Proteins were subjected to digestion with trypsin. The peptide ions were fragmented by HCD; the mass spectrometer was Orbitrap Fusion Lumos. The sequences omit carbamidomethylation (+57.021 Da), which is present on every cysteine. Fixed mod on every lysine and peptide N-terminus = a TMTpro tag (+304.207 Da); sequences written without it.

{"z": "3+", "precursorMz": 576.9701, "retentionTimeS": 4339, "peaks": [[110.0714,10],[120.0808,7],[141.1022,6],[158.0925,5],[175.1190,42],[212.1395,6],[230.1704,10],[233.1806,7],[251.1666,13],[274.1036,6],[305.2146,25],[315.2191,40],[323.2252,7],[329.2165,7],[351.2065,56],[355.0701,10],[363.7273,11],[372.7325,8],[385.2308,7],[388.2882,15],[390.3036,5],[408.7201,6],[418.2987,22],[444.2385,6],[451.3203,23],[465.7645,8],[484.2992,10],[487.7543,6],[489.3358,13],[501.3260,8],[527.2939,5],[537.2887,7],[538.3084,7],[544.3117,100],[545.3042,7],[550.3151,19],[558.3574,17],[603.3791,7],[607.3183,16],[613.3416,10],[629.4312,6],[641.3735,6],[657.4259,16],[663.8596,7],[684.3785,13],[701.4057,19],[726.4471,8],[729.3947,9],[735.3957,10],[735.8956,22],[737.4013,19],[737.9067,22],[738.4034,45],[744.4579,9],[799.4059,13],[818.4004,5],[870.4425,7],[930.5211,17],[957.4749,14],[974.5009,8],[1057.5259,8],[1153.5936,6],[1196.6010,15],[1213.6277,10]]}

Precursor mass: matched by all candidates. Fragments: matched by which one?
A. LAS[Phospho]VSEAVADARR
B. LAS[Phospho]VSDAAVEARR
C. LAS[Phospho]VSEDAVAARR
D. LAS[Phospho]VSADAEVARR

Answer: D (LAS[Phospho]VSADAEVARR).

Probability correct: 0.99
Marked peaks: 175.1190 is y1, 501.3260 is y4, 251.1666 is y4(2+), 701.4057 is y6, 351.2065 is y6(2+), 408.7201 is y7(2+), 444.2385 is y8(2+), 974.5009 is y9, 487.7543 is y9(2+), 537.2887 is y10(2+), 418.2987 is b1, 489.3358 is b2, 158.0925 is y1-17, 385.2308 is y3-17, 484.2992 is y4-17, 613.3416 is y5-17, 684.3785 is y6-17, 799.4059 is y7-17, 870.4425 is y8-17, 957.4749 is y9-17, 1213.6277 is y12-98, 607.3183 is y12-98(2+), 558.3574 is b3-98, 657.4259 is b4-98, 744.4579 is b5-98, 930.5211 is b7-98, 390.3036 is a1, 544.3117 is precursor-98(3+), 274.1036 is int. SAD, 305.2146 is whole tag